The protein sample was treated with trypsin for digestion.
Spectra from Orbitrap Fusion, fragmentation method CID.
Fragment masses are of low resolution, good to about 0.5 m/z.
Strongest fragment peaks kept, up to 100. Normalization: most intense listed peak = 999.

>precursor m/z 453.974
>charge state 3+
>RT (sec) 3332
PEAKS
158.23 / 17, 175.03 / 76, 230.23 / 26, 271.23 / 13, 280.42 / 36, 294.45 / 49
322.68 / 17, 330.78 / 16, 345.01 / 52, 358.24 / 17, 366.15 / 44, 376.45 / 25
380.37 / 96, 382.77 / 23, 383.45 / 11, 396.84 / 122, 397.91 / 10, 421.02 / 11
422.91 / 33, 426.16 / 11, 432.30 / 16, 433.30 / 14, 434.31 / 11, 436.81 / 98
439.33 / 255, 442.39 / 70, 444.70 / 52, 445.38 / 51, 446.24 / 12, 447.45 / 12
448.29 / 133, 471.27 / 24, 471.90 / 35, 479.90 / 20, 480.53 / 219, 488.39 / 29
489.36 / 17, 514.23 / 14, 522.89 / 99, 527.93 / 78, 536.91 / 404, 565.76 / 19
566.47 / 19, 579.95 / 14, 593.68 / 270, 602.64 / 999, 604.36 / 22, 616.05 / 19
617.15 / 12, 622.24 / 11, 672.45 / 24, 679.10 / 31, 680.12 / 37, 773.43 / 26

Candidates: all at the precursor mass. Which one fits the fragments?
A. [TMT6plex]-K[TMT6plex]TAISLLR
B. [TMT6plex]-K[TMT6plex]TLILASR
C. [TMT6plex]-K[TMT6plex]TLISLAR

It is A, [TMT6plex]-K[TMT6plex]TAISLLR. Matched b and y ions stand at 11 for A, 9 for B and 8 for C.

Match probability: 99%
Fragment assignments: 175.03 y1 +R, 488.39 y4 +SLL, 672.45 y6 +AI, 773.43 y7 +T, 380.37 b3²⁺ +[TMT6plex]-K[TMT6plex]TA, 436.81 b4²⁺ +I, 480.53 b5²⁺ +S, 536.91 b6²⁺ +L, 593.68 b7²⁺ +L, 448.29 precursor-H2O³⁺